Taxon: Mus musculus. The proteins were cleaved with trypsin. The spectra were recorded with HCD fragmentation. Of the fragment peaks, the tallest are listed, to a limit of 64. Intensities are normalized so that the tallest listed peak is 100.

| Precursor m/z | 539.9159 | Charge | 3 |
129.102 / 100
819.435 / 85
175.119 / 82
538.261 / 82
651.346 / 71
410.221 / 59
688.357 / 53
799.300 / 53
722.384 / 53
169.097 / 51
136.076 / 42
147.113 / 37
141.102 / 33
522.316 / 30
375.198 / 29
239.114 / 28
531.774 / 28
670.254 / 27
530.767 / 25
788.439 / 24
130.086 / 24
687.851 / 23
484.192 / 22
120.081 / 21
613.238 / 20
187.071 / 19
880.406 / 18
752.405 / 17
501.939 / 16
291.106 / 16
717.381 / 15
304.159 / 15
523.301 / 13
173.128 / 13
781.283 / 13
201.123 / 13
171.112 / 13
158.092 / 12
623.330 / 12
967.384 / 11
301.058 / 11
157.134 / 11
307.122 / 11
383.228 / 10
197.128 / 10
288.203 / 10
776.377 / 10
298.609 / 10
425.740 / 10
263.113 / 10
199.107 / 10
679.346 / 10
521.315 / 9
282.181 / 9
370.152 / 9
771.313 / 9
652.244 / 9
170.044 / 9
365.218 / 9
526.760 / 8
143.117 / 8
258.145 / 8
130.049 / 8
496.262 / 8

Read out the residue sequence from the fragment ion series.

The precursor sits at m/z 539.9159 with charge 3+, so the neutral mass is 1616.726 Da.

Start at 19.018 (water plus a proton) and follow the y series from the C-terminus:
y1 175.119: +156.101 = R
y2 304.159: +129.040 = E
y3 375.198: +71.039 = A
y4 538.261: +163.063 = Y
y5 651.346: +113.085 = L/I
y6 722.384: +71.038 = A
y7 819.435: +97.051 = P
Spacing between the final y ion and MH+: 798.30 = a gap that this step does not resolve

b series (read from the N-terminus; start 1.007, a proton):
b2 239.114: +238.107 = a gap that fits H + T (order open)
b3 370.152: +131.038 = M
b4 484.192: +114.040 = N
b5 613.238: +129.046 = E
b6 670.254: +57.016 = G
b7 799.300: +129.046 = E
b9 967.384: +168.084 = a gap that fits A + P (order open)

What the steps support is <gap 238.107>MNEGEPALYAER; they leave the rest open. Any L could be I.

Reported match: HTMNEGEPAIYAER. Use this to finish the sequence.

The gap of 238.107 is HT, calculated 238.107.
Its calculated mass is 1616.725 Da, and the precursor gives 1616.726.

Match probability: 0.99
Peak labels:
136.076,immonium Y
141.102,int PA-28
158.092,y(1)-17
169.097,int PA
175.119,y(1)
187.071,int EG
239.114,b(2)
282.181,int PAI
298.609,b(5)-17^2+
304.159,y(2)
307.122,b(5)^2+
370.152,b(3)
375.198,y(3)
410.221,y(7)^2+
484.192,b(4)
538.261,y(4)
613.238,b(5)
651.346,y(5)
652.244,b(6)-18
670.254,b(6)
722.384,y(6)
781.283,b(7)-18
799.300,b(7)
819.435,y(7)
967.384,b(9)